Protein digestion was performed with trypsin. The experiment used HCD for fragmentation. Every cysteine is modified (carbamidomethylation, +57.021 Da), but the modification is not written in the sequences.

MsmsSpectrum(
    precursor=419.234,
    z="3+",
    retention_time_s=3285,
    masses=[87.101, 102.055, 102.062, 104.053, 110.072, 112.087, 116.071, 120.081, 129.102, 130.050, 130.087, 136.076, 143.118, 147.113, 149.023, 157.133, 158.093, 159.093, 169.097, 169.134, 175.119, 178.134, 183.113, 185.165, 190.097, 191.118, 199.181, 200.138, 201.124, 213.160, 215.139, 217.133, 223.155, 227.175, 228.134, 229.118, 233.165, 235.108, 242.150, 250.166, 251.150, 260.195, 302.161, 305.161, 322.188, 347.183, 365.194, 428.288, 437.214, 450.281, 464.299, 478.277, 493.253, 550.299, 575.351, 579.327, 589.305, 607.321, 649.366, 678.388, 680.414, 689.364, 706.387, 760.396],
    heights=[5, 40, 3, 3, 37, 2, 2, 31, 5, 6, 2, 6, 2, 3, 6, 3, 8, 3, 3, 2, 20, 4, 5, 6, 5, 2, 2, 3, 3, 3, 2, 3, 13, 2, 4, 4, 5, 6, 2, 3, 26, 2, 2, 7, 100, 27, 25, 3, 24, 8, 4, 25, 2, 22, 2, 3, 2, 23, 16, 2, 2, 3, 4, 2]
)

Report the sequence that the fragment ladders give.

With m/z 419.234 and charge 3+, the precursor has a neutral mass of 1254.680 Da.

Starting from water plus a proton (19.018), the y series reads from the C-terminus:
y1 175.119: +156.101 = R
y2 322.188: +147.069 = F
y3 437.214: +115.026 = D
y4 550.299: +113.085 = L/I
y5 649.366: +99.067 = V
MH+ minus the last y ion: 606.32 = a stretch that the mass alone does not identify

Here is the b series, read from the N-terminus and starting from a proton (1.007):
b2 251.150: +250.143 = a gap, perhaps H + L/I
b3 365.194: +114.044 = N
b4 478.277: +113.083 = L/I
b5 607.321: +129.044 = E
b6 706.387: +99.066 = V

So far the sequence reads [250.143]NLEVLDFR, with masses in place of the unread parts. Leu and Ile weigh the same, so both are written L.

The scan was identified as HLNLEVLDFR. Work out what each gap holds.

HL weighs 250.143, for the gap of 250.143.
Whole peptide: calculated 1254.672 Da, measured 1254.680.

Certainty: near certain
Explained peaks:
| m/z | ion |
|---|---|
| 102.06 | imm(E) |
| 110.07 | imm(H) |
| 112.09 | imm(R-NH3) |
| 120.08 | imm(F) |
| 158.09 | y1-NH3+ |
| 175.12 | y1+ |
| 185.17 | int VL-CO |
| 200.14 | int LN-CO |
| 201.12 | int EV-CO |
| 213.16 | int VL |
| 223.16 | a2+ |
| 228.13 | int LN |
| 229.12 | int EV |
| 251.15 | b2+ |
| 305.16 | y2-NH3+ |
| 322.19 | y2+ |
| 347.18 | b3-H2O+ |
| 365.19 | b3+ |
| 437.21 | y3+ |
| 450.28 | a4+ |
| 478.28 | b4+ |
| 550.30 | y4+ |
| 579.33 | a5+ |
| 589.31 | b5-H2O+ |
| 607.32 | b5+ |
| 649.37 | y5+ |
| 689.36 | b6-NH3+ |
| 706.39 | b6+ |
| 760.40 | y6-H2O+ |